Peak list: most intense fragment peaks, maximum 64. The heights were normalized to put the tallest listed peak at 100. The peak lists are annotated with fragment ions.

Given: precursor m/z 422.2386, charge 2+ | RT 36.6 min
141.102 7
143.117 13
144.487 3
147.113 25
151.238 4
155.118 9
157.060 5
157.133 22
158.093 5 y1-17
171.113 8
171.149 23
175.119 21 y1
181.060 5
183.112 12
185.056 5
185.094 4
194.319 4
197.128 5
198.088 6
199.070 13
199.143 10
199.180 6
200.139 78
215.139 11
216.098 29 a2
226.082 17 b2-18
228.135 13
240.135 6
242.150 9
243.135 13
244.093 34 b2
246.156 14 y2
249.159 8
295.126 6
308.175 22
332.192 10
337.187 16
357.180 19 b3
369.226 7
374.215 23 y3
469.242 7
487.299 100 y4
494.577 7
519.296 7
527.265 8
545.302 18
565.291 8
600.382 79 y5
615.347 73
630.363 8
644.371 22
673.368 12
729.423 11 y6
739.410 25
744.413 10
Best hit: NEILQAR, almost certain
Formula: C35H62N12O12
Calculated monoisotopic mass: 842.4610 Da
Matched intensity: 37%
Bond coverage: 6 of 6
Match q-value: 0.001
Observed mass: 842.463 Da
Order taken from the database: none

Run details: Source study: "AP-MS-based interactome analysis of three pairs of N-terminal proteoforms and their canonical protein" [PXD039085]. Taxon: Homo sapiens. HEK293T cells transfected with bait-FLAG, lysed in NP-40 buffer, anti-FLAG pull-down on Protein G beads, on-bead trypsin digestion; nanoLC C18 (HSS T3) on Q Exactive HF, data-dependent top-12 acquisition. The sample: strain: HEK293T; material: cells (anti-FLAG pull-down from lysate); treatment: bait PAIP1-FLAG canonical (full-length). Enzymatic digestion was performed using trypsin. Which instrument and fragmentation? Q Exactive HF and HCD.